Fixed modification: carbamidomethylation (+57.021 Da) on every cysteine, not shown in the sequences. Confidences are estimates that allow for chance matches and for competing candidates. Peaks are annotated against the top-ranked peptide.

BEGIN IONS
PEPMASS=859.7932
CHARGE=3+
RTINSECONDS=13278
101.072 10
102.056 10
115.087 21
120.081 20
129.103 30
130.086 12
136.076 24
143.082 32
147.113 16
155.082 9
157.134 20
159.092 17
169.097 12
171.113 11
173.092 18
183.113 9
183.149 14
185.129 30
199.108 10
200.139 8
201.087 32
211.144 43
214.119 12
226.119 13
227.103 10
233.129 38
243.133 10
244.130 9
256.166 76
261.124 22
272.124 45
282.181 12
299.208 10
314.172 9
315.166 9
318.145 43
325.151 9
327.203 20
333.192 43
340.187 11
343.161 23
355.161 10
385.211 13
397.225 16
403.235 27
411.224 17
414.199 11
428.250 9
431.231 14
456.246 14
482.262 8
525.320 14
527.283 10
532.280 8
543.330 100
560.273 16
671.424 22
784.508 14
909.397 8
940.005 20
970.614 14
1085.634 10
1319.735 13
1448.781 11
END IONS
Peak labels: imm. E 102.056; a2+ 115.087; imm. F 120.081; y1-H2O+ 129.103; y1-NH3+ 130.086; imm. Y 136.076; b2+ 143.082; y1+ 147.113; AT-H2O internal 155.082; AL-CO internal 157.134; imm. W 159.092; GI internal 171.113; AT internal 173.092; PL-CO internal 183.149; AL internal 185.129; TP internal 199.108; AE internal 201.087; PL internal 211.144; AAT-H2O internal 226.119; PY-CO internal 233.129; IE internal 243.133; AAT internal 244.130; b3+ 256.166; PY internal 261.124; AEA internal 272.124; a4+ 299.208; LAE internal 314.172; PYG internal 318.145; b4+ 327.203; y2+ 333.192; AEAA internal 343.161; ALAE internal 385.211; PLW internal 397.225; a5+ 428.250; PYGI internal 431.231; b5+ 456.246; y4-H2O+ 525.320; b6+ 527.283; y4+ 543.330; PYGIE internal 560.273; y5+ 671.424; y6+ 784.508; y16++ 940.005; y8+ 970.614; y9+ 1085.634; y11+ 1319.735; y12+ 1448.781
Match: AALAEAATPYGIESFDSVLKPLWK [confident]
Explained intensity: 84%
Cleavages seen: 15 of 23

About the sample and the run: The sample was taken from Homo sapiens. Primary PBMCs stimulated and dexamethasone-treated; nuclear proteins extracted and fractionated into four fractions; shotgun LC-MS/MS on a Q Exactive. Sample conditions: material: peripheral blood mononuclear cells; treatment: inflammatory stimulation plus dexamethasone; extract: nuclear proteins; method: Q Exactive LC-MS/MS. Ion dissociation was performed by HCD.